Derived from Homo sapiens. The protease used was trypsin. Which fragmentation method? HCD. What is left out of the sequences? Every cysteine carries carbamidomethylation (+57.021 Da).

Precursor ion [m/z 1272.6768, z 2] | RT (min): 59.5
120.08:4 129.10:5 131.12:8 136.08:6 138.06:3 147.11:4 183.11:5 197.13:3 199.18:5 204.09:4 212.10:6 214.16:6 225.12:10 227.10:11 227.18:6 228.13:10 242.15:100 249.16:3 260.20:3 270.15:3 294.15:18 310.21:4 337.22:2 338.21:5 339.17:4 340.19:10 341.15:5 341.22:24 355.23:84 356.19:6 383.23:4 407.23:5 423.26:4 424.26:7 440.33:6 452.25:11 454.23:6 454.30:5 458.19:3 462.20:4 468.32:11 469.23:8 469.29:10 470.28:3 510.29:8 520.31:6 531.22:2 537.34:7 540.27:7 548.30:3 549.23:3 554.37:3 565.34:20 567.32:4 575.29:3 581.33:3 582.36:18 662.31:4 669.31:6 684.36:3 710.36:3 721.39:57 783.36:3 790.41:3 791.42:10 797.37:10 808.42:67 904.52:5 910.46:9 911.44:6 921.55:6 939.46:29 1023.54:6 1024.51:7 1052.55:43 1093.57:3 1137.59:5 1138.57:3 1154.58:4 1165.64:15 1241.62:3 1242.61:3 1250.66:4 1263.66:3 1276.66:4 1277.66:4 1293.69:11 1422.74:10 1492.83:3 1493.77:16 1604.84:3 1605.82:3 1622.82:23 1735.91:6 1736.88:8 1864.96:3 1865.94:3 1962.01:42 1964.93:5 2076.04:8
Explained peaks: 147.11 = y1, 260.20 = y2, 423.26 = y3, 510.29 = y4, 721.39 = y6, 808.42 = y7, 939.46 = y8, 1052.55 = y9, 1165.64 = y10, 1293.69 = y11, 1422.74 = y12, 1493.77 = y13, 1622.82 = y14, 1962.01 = y17, 2076.04 = y18, 242.15 = b2, 355.23 = b3, 468.32 = b4, 582.36 = b5, 921.55 = b8, 1250.66 = b11, 129.10 = y1-H2O, 790.41 = y7-H2O, 1276.66 = y11-NH3, 225.12 = b2-NH3, 337.22 = b3-H2O, 338.21 = b3-NH3, 565.34 = b5-NH3, 791.42 = b7-NH3, 904.52 = b8-NH3, 214.16 = a2, 440.33 = a4, 554.37 = a5, 1263.66 = prec-NH3^2+, 199.18 = internal LL-CO, 212.10 = internal NP, 227.10 = internal PE, 227.18 = internal LL, 228.13 = internal LN, 340.19 = internal PEI, 341.15 = internal NPE, 341.22 = internal LLN, 454.23 = internal LNPE, 458.19 = internal EAEQ, 462.20 = internal PNSY, 469.23 = internal PEIE, 540.27 = internal PEIEA, 575.29 = internal PNSYI, 669.31 = internal PEIEAE, 136.08 = Imm-Y, 1277.66 = y11-NH3 isotope
Ranking:
1. LQLLNPEIEAEQILMSPNSYIK isolated at M+1	90%
Modified residues: none; Share of listed intensity explained: 76%; Backbone bonds with an ion: 17 of 21; Organism: Homo sapiens